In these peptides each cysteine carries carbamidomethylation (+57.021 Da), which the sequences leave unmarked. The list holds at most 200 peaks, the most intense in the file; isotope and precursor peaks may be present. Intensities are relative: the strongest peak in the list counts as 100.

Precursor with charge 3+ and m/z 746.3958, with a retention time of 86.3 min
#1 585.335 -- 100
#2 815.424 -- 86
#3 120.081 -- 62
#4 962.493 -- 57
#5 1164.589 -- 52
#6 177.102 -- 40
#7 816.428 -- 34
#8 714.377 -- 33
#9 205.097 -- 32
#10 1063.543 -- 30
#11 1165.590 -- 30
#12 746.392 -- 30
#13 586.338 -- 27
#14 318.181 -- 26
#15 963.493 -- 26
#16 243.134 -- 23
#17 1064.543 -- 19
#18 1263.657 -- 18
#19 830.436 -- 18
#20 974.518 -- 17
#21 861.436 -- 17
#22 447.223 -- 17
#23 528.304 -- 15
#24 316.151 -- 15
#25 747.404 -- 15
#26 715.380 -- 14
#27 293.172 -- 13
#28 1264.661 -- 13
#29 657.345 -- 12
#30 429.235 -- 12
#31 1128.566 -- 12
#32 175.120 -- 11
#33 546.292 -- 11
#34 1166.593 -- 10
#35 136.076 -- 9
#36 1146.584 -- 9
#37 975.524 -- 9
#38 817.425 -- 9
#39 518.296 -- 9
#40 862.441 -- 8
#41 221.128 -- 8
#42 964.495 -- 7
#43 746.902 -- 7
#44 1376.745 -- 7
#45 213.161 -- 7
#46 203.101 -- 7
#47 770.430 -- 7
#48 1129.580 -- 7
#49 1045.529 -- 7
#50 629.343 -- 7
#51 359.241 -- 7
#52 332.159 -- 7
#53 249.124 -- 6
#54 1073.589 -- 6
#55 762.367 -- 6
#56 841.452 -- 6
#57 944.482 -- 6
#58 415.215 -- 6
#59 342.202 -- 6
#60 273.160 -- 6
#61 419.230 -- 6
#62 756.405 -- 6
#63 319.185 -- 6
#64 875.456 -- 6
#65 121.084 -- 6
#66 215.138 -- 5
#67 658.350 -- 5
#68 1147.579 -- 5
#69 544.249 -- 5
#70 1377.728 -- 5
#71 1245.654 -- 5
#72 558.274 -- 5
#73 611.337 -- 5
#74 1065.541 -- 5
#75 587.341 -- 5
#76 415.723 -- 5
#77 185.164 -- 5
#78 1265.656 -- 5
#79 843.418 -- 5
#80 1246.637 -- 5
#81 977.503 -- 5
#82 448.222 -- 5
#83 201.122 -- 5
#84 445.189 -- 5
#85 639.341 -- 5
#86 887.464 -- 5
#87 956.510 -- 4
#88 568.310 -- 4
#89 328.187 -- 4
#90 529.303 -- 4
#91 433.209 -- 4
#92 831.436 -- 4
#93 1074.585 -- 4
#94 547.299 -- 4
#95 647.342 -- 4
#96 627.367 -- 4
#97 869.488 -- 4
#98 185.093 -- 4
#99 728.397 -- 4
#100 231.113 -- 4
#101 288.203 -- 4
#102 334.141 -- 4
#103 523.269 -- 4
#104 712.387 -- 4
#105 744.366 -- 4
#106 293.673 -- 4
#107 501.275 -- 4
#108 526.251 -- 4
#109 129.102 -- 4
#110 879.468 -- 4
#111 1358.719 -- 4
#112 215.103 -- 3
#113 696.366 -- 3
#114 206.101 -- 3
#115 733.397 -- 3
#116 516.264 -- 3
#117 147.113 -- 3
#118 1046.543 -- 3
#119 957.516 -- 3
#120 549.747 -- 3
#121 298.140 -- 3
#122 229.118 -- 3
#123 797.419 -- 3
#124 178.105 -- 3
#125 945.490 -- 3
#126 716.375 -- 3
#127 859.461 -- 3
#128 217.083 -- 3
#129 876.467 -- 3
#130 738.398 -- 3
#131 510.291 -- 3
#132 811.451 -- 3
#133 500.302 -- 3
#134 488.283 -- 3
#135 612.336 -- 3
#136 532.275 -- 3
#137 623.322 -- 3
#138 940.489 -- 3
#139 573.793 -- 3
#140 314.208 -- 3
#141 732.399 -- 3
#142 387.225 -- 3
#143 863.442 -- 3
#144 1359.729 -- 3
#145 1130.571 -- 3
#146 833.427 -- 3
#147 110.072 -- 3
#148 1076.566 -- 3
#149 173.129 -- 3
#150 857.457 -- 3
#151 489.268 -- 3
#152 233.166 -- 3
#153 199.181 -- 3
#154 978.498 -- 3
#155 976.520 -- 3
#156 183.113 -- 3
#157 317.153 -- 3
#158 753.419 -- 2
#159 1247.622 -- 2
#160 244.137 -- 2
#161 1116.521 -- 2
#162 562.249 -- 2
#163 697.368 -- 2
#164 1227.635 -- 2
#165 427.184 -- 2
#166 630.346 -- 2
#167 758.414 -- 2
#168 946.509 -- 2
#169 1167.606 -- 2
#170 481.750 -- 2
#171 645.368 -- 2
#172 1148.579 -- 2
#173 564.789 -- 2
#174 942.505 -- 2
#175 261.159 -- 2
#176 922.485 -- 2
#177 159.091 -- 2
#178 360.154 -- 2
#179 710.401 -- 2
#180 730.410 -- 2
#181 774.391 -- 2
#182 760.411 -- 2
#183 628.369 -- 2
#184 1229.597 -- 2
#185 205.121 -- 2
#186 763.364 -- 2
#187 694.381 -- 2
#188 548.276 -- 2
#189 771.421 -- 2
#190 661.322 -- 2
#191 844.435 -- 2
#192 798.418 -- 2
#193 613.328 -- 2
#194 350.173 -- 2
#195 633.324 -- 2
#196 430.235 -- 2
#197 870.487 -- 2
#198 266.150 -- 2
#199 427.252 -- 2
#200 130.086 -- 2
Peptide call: GFLEVTDVLVTTFTEPEALR, very high
Modifications: none; Theoretical neutral mass: 2236.1627 Da; Precursor error: +1.3 ppm; Bonds covered: 18 of 19; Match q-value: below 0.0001; Measured neutral mass: 2236.166 Da; Stretches of unproven order: G1-F2
Identified fragments:
175.120	y1 +R
288.203	y2 +L
359.241	y3 +A
488.283	y4 +E
585.335	y5 +P
293.172	y5^2+
714.377	y6 +E
815.424	y7 +T
962.493	y8 +F
481.750	y8^2+
1063.543	y9 +T
532.275	y9^2+
1164.589	y10 +T
1263.657	y11 +V
1376.745	y12 +L
205.097	b2 +GF
318.181	b3 +L
447.223	b4 +E
546.292	b5 +V
647.342	b6 +T
762.367	b7 +D
861.436	b8 +V
974.518	b9 +L
1073.589	b10 +V
568.310	y5-NH3
696.366	y6-H2O
797.419	y7-H2O
944.482	y8-H2O
1045.529	y9-H2O
523.269	y9-H2O^2+
1146.584	y10-H2O
573.793	y10-H2O^2+
1245.654	y11-H2O
1246.637	y11-NH3
623.322	y11-H2O^2+
887.464	y16-NH3^2+
843.418	b8-H2O
956.510	b9-H2O
177.102	a2
419.230	a4
518.296	a5
746.392	parent^3+
173.129	internal-VT-CO
183.113	internal-VT-H2O
185.093	internal-TT-H2O
185.164	internal-VL-CO
201.122	internal-VT
203.101	internal-TT
213.161	internal-VL
215.103	internal-DV
215.138	internal-LE-CO
217.083	internal-TD
221.128	internal-TF-CO
229.118	internal-EV
231.113	internal-TF-H2O
233.166	internal-FL-CO
243.134	internal-LE
249.124	internal-TF
261.159	internal-FL
298.140	internal-PEA
314.208	internal-LVT
316.151	internal-VTD
328.187	internal-DVL
332.159	internal-TTF-H2O
342.202	internal-LEV
350.173	internal-TTF
427.184	internal-EPEA
427.252	internal-DVLV
429.235	internal-TDVL
489.268	internal-FLEV
120.081	imm. F
121.084	imm. F isotope
178.105	a2 isotope
206.101	b2 isotope
244.137	internal-LE isotope
293.673	y5^2+ isotope
317.153	internal-VTD isotope
319.185	b3 isotope
430.235	internal-TDVL isotope
448.222	b4 isotope
547.299	b5 isotope
586.338	y5 isotope
587.341	y5 2nd isotope
697.368	y6-H2O isotope
715.380	y6 isotope
763.364	b7 isotope
798.418	y7-H2O isotope
816.428	y7 isotope
817.425	y7 2nd isotope
862.441	b8 isotope
863.442	b8 2nd isotope
945.490	y8-H2O isotope
957.516	b9-H2O isotope
963.493	y8 isotope
964.495	y8 2nd isotope
975.524	b9 isotope
976.520	b9 2nd isotope
1064.543	y9 isotope
1065.541	y9 2nd isotope
1074.585	b10 isotope
1147.579	y10-H2O isotope
1148.579	y10-H2O 2nd isotope
1165.590	y10 isotope
1166.593	y10 2nd isotope
1167.606	y10 3rd isotope
1264.661	y11 isotope
1265.656	y11 2nd isotope

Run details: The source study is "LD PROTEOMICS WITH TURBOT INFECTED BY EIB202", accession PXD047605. The sample was taken from Scophthalmus maximus. Enzyme used for proteolysis: trypsin. Instrument used: Q Exactive HF. Fragmentation used: HCD.